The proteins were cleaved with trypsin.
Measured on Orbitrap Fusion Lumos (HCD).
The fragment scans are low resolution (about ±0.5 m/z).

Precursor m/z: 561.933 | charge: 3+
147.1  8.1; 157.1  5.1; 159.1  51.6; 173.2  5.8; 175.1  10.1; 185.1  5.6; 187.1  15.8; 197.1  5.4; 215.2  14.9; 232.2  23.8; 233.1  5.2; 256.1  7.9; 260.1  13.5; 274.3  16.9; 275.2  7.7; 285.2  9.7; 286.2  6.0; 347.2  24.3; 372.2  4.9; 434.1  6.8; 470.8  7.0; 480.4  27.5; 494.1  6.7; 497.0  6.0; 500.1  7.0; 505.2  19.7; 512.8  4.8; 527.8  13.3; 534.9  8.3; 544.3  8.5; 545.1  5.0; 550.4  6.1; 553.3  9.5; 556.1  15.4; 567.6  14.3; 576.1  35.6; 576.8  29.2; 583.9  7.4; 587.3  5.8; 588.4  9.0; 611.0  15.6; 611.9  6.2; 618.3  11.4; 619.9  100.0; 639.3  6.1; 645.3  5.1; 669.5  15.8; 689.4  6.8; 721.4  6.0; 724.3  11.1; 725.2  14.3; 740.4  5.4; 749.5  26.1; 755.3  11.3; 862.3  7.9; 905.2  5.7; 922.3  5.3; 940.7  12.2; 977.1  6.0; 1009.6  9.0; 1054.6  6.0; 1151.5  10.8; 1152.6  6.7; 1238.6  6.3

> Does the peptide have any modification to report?
Yes. Modification(s): carbamidomethylation on C3.

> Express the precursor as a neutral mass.
Taking the proton mass 1.00728 off the m/z and then multiplying by 3 gives 1682.777 Da.

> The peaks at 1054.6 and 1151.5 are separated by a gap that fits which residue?
For a gap of 96.9, the match is proline (P), with residue mass 97.1.

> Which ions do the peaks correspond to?
157.1,y1-H2O+
159.1,a2+
175.1,y1+
187.1,b2+
347.2,y3+ or b3+
434.1,y4+
470.8,y9++
505.2,y5+
527.8,y10++
556.1,precursor-H2O+++
576.1,y11++
611.0,y12-H2O++
618.3,y6+
619.9,y12++
669.5,y13++ or b13++
740.4,y14-H2O++
749.5,y14++
755.3,y7+ or b15++
1054.6,y10+
1151.5,y11+
1152.6,y11+ isotope
1238.6,y12+

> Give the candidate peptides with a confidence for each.
SVC(cam)VSPNGQHLASGDR (secure, 98%)